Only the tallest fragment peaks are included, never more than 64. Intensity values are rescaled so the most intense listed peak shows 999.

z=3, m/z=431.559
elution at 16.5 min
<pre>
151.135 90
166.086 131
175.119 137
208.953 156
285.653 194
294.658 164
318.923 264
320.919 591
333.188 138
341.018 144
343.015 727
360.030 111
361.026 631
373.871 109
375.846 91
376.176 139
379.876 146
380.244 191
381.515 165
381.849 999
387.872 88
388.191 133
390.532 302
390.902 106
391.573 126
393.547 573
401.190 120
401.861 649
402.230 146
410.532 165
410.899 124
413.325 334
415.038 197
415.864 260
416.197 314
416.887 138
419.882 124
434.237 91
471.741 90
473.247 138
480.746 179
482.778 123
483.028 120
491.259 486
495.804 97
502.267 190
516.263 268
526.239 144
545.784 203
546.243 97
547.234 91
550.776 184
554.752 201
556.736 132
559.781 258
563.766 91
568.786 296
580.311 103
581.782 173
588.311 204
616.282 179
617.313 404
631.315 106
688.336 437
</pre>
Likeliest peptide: RRMFGGPGTASR (confidence 0.99)
Modified residues: none; Share of listed intensity explained: 24%; Cleavages seen: 7 of 11; Protein match: Vimentin (VIM, P08670); Position in protein: 12-23; Taxon: Homo sapiens; Order not shown by the fragments: R2-G6
Peak labels:
y5 491.26
b6-NH3 688.34
y11^2+ 568.79
b10^2+ 516.26
b11^2+ 559.78
y6 588.31
y6-H2O^2+ 285.65
b11-H2O^2+ 550.78
b9^2+ 480.75
y6^2+ 294.66
y3 333.19
y5-H2O 473.25
y1 175.12
b5-NH3 631.32
y4 434.24
b9-H2O^2+ 471.74

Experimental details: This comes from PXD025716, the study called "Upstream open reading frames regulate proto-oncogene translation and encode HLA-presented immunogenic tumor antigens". Sample origin: Homo sapiens. Sample details: material: CD34-enriched hematopoietic progenitor cells from mobilized blood; clinical group: benign (no hematological malignancy); extract: HLA class I peptides (W6/32 immunoaffinity); method: nano-LC-MS/MS, Orbitrap Fusion Lumos, CID, positive. Peptides analyzed as is, no protease digest. Fragmentation: CID.